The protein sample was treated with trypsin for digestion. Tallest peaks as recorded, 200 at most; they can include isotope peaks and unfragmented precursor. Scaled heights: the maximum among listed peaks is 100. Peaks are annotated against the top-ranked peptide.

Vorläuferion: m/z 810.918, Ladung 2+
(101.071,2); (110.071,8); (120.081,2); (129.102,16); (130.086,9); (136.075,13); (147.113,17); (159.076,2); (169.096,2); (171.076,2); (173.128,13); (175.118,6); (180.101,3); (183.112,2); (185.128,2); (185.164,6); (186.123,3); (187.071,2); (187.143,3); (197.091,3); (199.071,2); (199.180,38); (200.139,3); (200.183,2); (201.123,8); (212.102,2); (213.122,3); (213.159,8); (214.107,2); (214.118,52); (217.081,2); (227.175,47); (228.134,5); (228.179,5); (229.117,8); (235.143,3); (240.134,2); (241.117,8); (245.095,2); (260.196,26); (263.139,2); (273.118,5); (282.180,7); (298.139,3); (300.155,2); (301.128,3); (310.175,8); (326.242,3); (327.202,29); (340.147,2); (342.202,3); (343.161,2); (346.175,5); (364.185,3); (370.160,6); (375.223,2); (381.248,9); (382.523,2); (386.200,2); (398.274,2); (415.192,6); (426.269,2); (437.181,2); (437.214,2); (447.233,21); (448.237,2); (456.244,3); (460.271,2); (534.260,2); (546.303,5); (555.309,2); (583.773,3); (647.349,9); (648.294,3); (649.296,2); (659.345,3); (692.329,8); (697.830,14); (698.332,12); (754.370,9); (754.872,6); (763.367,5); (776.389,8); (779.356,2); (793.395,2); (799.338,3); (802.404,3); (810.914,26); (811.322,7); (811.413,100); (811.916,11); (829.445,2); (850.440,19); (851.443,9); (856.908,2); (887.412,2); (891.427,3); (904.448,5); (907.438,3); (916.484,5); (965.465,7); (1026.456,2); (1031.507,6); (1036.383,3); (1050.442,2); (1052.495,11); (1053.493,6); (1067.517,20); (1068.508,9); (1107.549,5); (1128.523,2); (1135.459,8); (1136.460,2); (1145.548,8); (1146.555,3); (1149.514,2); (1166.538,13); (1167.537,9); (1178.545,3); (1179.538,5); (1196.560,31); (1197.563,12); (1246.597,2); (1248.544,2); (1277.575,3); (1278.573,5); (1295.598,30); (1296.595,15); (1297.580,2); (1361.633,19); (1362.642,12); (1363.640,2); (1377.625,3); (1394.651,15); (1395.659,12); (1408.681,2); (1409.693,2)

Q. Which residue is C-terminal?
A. Lysine, K.

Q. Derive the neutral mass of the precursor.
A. 1619.821 Da, obtained as 2 × (m/z − 1.00728).

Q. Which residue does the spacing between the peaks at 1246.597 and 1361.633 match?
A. The separation is 115.036, consistent with aspartate (D) at residue mass 115.027.

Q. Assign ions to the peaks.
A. 147.113 -> y1 +K | 260.196 -> y2 +L | 375.223 -> y3 +D | 850.440 -> y7 | 965.465 -> y8 +D | 1052.495 -> y9 +S | 1166.538 -> y10 +N | 583.773 -> y10(2+) | 648.294 -> y11(2+) +E | 1394.651 -> y12 +V | 697.830 -> y12(2+) | 754.370 -> y13(2+) +L | 227.175 -> b2 +IL | 326.242 -> b3 +V | 1246.597 -> b11 | 1361.633 -> b12 +D | 129.102 -> y1-H2O | 130.086 -> y1-NH3 | 776.389 -> y6-NH3 | 1149.514 -> y10-NH3 | 1277.575 -> y11-H2O | 1377.625 -> y12-NH3 | 199.180 -> a2 | 802.404 -> parent-NH3(2+) | 810.914 -> parent(2+) | 342.202 -> int LVE | 343.161 -> int VEN | 456.244 -> int LVEN | 120.081 -> immonium F | 200.183 -> a2 iso1 | 228.179 -> b2 iso1 | 698.332 -> y12(2+) iso1 | 754.872 -> y13(2+) iso1 | 851.443 -> y7 iso1 | 1053.493 -> y9 iso1 | 1167.537 -> y10 iso1 | 1278.573 -> y11-H2O iso1 | 1362.642 -> b12 iso1 | 1363.640 -> b12 iso2 | 1395.659 -> y12 iso1

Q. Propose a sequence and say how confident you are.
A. ILVENSDGFRDDLK
Estimated probability: 99%

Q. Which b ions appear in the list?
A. b2, b3, b11 and b12.

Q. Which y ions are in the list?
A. y1, y2, y3, y7, y8, y9, y10, y11, y12 and y13.

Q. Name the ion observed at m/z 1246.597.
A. m/z 1246.597, ion b11, the first 11 residues (ILVENSDGFRD), charge 1+.